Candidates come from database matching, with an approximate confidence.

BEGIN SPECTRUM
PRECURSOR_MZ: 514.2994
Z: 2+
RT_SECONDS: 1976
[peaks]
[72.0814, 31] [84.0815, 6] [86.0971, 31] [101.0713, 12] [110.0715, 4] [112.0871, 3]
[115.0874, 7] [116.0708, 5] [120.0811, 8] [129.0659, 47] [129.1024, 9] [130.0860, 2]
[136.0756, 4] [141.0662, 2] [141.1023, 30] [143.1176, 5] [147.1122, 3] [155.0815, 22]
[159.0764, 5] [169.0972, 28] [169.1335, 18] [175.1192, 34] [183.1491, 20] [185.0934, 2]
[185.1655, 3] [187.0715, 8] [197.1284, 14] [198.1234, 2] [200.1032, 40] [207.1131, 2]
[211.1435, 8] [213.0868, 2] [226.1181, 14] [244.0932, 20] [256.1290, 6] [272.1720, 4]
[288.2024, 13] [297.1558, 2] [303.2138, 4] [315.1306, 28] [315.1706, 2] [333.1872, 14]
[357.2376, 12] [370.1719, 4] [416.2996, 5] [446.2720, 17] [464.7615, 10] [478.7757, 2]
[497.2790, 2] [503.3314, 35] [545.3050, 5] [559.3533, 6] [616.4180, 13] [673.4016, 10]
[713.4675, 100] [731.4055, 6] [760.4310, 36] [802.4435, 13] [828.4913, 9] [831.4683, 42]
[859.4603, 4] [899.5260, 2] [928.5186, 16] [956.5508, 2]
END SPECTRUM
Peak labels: Imm-V at 72.0814; Imm-L/I at 86.0971; Imm-R-NH3 at 112.0871; a2 at 169.1335; y1 at 175.1192; b2 at 197.1284; int. PAS at 256.1290; y3 at 333.1872; int. PASN at 370.1719; y4 at 446.2720; y9(2+) at 464.7615; y5 at 559.3533; y6 at 673.4016; y7 at 760.4310; y8 at 831.4683; y9 at 928.5186
Putative IDs:
1. VPASNLLGTR: very strong
PTMs: none; Elemental formula: C44H78N14O14; Monoisotopic mass: 1026.5822 Da; Mass error: +2.0 ppm; Matched intensity: 33%; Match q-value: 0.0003

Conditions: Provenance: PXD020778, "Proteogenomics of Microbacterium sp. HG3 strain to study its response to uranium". Sample source (organism): Microbacterium sp. Proteins were cut into peptides with trypsin. Instrument: Q Exactive HF.